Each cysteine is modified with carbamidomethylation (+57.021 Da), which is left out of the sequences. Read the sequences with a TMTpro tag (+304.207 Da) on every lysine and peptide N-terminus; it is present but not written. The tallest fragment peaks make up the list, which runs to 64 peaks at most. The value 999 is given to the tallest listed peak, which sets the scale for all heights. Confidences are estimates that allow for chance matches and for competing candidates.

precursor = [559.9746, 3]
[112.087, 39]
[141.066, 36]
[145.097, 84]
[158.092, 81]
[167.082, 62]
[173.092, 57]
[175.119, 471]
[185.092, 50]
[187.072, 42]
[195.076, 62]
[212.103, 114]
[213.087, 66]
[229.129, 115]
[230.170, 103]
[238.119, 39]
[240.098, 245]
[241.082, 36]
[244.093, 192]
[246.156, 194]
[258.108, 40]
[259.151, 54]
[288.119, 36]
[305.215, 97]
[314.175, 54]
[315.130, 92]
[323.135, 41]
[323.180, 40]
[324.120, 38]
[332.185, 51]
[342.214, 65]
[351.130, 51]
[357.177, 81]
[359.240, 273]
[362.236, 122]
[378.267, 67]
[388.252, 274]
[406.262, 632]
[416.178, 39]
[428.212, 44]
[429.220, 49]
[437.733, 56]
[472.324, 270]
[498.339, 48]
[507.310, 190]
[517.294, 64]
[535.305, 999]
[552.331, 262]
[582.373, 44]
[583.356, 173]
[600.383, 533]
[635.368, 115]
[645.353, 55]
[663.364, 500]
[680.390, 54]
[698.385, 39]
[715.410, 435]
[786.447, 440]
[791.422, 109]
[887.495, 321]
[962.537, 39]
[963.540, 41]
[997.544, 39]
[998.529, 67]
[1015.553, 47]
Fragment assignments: {"112.09": "Imm-R-NH3", "145.10": "internal TA-CO", "158.09": "y(1)-NH3", "173.09": "internal TA", "175.12": "y(1)", "187.07": "internal AD", "229.13": "y(2)-NH3", "240.10": "internal EQ-H2O", "244.09": "internal DQ", "246.16": "y(2)", "258.11": "internal EQ", "288.12": "internal TAD", "305.22": "cleaved tag", "315.13": "internal ADQ", "342.21": "y(3)-NH3", "357.18": "internal DQL", "359.24": "y(3)", "378.27": "a(1)", "406.26": "b(1)", "416.18": "internal QTAD", "428.21": "internal ADQL", "472.32": "y(4)", "507.31": "a(2)", "517.29": "b(2)-H2O", "535.31": "b(2)", "583.36": "y(5)-NH3", "600.38": "y(5)", "635.37": "a(3)", "645.35": "b(3)-H2O", "663.36": "b(3)", "698.39": "y(6)-NH3", "715.41": "y(6)", "786.45": "y(7)", "791.42": "b(4)", "887.50": "y(8)", "997.54": "y(9)-H2O", "998.53": "y(9)-NH3", "1015.55": "y(9)"}
Rank 1: TEQQTADQLLAR
ID confidence: 99%
PTMs: only the fixed ones
Calculated monoisotopic mass: 1676.9018 Da
Precursor error: +0.1 ppm
Bond coverage: 11 of 11
Organism: Homo sapiens
Order taken from the database: none

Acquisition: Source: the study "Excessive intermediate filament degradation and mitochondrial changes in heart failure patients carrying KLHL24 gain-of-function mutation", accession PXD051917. Sample organism: Homo sapiens. Protease for the digest: trypsin. Instrument used: Orbitrap Exploris 480. Fragmentation used: HCD.